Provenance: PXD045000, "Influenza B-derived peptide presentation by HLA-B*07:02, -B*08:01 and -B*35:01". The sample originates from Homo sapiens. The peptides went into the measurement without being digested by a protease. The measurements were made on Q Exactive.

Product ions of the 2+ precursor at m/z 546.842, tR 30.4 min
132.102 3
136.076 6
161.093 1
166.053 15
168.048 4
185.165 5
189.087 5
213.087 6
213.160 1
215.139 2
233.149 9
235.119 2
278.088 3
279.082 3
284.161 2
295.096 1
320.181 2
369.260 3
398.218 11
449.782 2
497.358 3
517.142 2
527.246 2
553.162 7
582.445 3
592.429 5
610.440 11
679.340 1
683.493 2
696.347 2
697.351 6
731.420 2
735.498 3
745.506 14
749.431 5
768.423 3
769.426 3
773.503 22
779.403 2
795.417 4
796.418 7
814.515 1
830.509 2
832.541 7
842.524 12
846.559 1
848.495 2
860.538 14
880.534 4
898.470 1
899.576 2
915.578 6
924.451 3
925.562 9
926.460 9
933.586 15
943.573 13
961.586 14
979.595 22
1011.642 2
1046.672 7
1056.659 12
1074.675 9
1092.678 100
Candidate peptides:
- LVRKIYSTL - 0.99
Molecular formula: C51H89N13O13
Theoretical neutral mass: 1091.6703 Da
Matched intensity: 62%
Bond coverage: 8 of 8
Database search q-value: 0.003
Order not fixed by the main ion series: none
Assignments:
y1 +L 132.102
y2 +T 233.149
y3 +S 320.181
y7 880.534
y8 +V 979.595
b2 +LV 213.160
b3 +R 369.260
b4 +K 497.358
b5 +I 610.440
b6 +Y 773.503
b7 +S 860.538
b8 +T 961.586
y2-18 215.139
b5-18 592.429
b7-18 842.524
b8-18 943.573
a2 185.165
a5 582.445
a6 745.506
a7 832.541
a8 933.586
parent 1092.678
imm Y 136.076